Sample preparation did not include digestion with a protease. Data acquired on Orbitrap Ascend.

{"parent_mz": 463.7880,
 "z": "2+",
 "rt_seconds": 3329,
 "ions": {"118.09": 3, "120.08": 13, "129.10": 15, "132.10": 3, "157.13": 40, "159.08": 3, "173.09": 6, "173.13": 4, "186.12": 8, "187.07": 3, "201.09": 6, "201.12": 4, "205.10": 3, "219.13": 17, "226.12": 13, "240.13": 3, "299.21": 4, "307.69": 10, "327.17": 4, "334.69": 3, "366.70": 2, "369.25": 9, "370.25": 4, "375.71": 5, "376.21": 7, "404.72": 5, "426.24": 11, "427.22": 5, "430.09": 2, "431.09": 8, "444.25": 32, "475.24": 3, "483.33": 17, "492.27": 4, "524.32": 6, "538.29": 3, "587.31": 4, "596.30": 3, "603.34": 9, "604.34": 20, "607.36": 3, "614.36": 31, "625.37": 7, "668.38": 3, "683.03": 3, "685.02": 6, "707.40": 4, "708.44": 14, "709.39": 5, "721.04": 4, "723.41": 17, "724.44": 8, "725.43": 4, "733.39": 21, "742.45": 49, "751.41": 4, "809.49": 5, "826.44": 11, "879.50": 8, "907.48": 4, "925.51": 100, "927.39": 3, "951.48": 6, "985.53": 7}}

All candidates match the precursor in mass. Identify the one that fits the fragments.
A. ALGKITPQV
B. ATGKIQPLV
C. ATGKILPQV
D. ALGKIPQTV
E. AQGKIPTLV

Answer: D
Number of matched b and y ions: 6 for A, 3 for B, 3 for C, 8 for D and 2 for E.

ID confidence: 99%
Annotated peaks:
m/z 742.45: y7
m/z 157.13: a2
m/z 444.25: y4
m/z 219.13: y2
m/z 483.33: b5
m/z 708.44: b7
m/z 426.24: y4-H2O
m/z 724.44: y7-H2O
m/z 809.49: b8
m/z 427.22: y4-NH3
m/z 725.43: y7-NH3
m/z 299.21: int LGK
m/z 327.17: int PQT
m/z 370.25: b4
m/z 201.12: y2-H2O
m/z 118.09: y1